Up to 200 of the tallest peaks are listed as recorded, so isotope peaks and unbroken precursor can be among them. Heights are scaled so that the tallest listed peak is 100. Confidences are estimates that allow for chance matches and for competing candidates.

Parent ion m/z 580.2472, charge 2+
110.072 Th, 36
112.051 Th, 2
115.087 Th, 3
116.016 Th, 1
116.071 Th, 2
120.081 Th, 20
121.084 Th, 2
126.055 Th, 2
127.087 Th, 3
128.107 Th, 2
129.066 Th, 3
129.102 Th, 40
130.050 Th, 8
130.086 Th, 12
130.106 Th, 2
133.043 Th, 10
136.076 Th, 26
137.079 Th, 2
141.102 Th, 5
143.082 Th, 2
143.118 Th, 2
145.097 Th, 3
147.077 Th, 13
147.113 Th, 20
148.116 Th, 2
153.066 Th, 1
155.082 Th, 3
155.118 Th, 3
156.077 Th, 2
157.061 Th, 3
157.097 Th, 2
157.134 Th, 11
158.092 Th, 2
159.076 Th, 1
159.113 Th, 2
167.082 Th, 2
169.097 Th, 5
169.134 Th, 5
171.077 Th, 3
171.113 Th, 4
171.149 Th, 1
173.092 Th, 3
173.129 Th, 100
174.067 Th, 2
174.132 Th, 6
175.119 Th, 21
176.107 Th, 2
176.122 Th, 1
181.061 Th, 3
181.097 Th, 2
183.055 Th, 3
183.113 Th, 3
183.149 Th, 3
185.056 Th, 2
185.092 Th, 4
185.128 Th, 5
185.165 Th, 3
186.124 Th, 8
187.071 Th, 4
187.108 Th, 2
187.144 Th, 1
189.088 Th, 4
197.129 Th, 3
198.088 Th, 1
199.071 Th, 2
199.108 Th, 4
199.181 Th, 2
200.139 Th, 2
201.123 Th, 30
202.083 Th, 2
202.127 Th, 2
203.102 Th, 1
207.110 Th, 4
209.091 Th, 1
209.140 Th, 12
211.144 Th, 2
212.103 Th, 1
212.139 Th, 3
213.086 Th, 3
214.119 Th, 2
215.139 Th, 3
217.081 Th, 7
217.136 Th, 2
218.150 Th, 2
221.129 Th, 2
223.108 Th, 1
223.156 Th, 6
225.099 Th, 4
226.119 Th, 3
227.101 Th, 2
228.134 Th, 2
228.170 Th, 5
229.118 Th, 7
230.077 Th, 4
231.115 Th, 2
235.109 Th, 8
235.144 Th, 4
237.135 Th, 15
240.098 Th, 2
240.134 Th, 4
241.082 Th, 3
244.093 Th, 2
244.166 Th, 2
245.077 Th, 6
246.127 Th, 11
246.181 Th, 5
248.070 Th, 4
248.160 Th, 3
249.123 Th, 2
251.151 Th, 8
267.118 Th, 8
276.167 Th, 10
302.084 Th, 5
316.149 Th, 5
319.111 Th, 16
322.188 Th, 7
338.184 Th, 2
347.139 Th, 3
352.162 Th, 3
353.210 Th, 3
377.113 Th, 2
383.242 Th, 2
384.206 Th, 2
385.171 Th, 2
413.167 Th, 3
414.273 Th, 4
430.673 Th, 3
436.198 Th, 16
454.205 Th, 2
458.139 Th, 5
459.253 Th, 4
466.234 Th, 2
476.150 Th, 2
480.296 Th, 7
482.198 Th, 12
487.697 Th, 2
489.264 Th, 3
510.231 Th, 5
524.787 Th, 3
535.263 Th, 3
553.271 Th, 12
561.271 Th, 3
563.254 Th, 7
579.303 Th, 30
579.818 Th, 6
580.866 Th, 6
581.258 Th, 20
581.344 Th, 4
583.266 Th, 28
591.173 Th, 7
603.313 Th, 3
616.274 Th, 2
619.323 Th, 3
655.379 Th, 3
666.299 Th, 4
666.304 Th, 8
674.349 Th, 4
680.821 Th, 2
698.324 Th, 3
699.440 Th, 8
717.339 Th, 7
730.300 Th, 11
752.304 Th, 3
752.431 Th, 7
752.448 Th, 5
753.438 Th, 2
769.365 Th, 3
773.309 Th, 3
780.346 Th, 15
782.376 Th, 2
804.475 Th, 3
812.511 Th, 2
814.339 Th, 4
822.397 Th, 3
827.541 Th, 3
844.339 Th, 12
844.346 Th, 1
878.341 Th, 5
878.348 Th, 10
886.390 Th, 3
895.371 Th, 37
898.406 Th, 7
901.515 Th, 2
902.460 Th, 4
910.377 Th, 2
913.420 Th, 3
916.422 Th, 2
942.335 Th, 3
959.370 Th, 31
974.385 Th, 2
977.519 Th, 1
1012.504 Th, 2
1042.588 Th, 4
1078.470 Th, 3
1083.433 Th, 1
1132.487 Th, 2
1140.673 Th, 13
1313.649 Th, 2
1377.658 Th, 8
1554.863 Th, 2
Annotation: 175.12: y1 +R; 276.17: y2 +T; 436.20: y3 +C[Carbamidomethyl]; 583.27: y4 +F; 730.30: y5 +M[Oxidation]; 844.34: y6 +N; 959.37: y7 +D; 201.12: b2 +SL; 316.15: b3 +D; 158.09: y1-NH3; 666.30: y5-CH4SO; 780.35: y6-CH4SO; 895.37: y7-CH4SO; 942.34: y7-NH3; 183.11: b2-H2O; 413.17: b4-NH3; 173.13: a2; 377.11: internal DNM[Oxidation]; 120.08: F immonium; 133.04: C(cam) immonium; 121.08: F immonium iso1; 174.13: a2 iso1; 176.12: y1 iso1; 202.13: b2 iso1
Interpretation: SLDNM[Oxidation]FC[Carbamidomethyl]TR
Probability: 99%
PTMs: oxidation on M5 and carbamidomethylation on C7 | Calculated monoisotopic mass: 1158.4798 Da | Precursor mass error: +0.1 ppm | Explained intensity: 31% | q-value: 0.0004

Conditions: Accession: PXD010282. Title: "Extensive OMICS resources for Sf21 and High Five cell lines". Species listed for the study: Spodoptera frugiperda and Trichoplusia ni. Recorded for this sample: strain: Sf21; material: cells; extract: tryptic peptides, high pH reversed-phase prefractionated; method: MaxQuant Andromeda peak list, HCD FTMS. Protease: trypsin. Fragment peaks have been charge-reduced to 1+ wherever their charge could be determined.